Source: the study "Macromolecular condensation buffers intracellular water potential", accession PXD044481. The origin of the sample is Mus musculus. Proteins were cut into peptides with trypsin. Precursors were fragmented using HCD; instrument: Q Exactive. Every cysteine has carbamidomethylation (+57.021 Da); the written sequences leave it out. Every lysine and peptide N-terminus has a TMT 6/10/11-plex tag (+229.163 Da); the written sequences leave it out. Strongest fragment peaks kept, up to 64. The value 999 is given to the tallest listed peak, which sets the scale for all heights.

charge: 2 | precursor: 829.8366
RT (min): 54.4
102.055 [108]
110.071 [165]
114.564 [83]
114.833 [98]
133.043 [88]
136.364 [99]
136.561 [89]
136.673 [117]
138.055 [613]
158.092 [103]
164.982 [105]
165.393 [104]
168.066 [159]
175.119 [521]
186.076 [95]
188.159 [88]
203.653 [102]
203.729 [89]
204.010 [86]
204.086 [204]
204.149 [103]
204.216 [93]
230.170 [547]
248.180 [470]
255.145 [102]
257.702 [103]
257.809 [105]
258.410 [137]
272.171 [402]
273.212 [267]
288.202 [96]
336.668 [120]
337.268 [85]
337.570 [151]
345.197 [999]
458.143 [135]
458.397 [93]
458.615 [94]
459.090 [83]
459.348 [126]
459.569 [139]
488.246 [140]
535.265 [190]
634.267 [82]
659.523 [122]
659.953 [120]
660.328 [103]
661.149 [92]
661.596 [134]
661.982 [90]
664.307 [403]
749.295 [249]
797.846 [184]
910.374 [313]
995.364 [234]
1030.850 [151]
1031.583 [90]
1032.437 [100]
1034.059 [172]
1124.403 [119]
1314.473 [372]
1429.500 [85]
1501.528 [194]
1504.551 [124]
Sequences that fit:
1. N[Deamidated]CEDMDECSIR (prob. 99%)
Modified residues: deamidation on N1; Theoretical neutral mass: 1657.6585 Da; Precursor mass error: +0.1 ppm; Matched intensity: 39%; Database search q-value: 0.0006; Protein: Fibrillin-1 (Fbn1, Q61554); Location: 571-581; Measured neutral mass: 1657.659 Da; Order not shown by the fragments: C2-E3, M5-D6, C8-S9
What each peak is:
b1: 345.197
tag ion: 230.170
y1: 175.119
y5: 664.307
y10: 1314.473
y7: 910.374
b4: 749.295
b6: 995.364
y4: 535.265
b7: 1124.403
imm(E): 102.055
y1-NH3: 158.092
y2: 288.202
imm(C(cam)): 133.043
b3: 634.267